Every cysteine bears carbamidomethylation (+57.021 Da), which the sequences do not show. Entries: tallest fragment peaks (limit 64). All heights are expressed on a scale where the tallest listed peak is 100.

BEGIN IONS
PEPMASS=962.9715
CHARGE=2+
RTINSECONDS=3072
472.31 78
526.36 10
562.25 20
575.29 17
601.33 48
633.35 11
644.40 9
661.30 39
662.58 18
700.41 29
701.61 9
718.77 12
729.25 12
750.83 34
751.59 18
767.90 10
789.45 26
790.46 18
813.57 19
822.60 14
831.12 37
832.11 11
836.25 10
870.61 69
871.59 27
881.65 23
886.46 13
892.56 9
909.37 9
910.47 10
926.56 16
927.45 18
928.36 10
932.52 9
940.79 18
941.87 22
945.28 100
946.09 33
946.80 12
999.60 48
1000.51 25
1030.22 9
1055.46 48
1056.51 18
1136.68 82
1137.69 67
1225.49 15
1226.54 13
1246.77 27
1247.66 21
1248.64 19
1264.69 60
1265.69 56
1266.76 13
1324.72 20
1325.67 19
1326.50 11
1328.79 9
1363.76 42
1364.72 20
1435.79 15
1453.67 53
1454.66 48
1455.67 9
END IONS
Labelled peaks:
m/z 472.31: y4
m/z 601.33: y5
m/z 700.41: y6
m/z 813.57: y7
m/z 870.61: y8
m/z 999.60: y9
m/z 1136.68: y10
m/z 1264.69: y11
m/z 1363.76: y12
m/z 750.83: y13 2+
m/z 831.12: y14 2+
m/z 881.65: y15 2+
m/z 562.25: b4
m/z 661.30: b5
m/z 789.45: b6
m/z 926.56: b7
m/z 1055.46: b8
m/z 1225.49: b10
m/z 1324.72: b11
m/z 1453.67: b12
m/z 909.37: b7-NH3
m/z 633.35: a5
m/z 871.59: y8 iso1
m/z 1000.51: y9 iso1
m/z 1056.51: b8 iso1
m/z 1137.69: y10 iso1
m/z 1226.54: b10 iso1
m/z 1265.69: y11 iso1
m/z 1325.67: b11 iso1
m/z 1364.72: y12 iso1
m/z 1454.66: b12 iso1
Putative peptide: YTCHVQHEGLVEPVTR (0.99)
Modifications: only the fixed ones | Molecular formula: C83H129N25O26S | Precursor error: +1.2 ppm | Share of listed intensity explained: 67% | Bonds covered: 12 of 15 | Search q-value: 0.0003

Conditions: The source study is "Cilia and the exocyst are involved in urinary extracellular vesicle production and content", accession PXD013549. Taxonomy: Canis lupus familiaris. Sample conditions: strain: MDCK; material: extracellular vesicles from conditioned medium; medium: MEM with 5% exosome-depleted FBS; extract: ultracentrifugation pellet, tryptic digest. Enzymatic digestion was performed using trypsin. Spectra were acquired on LTQ Orbitrap Elite. Fragments were measured at unit resolution, so match them within 0.5 m/z.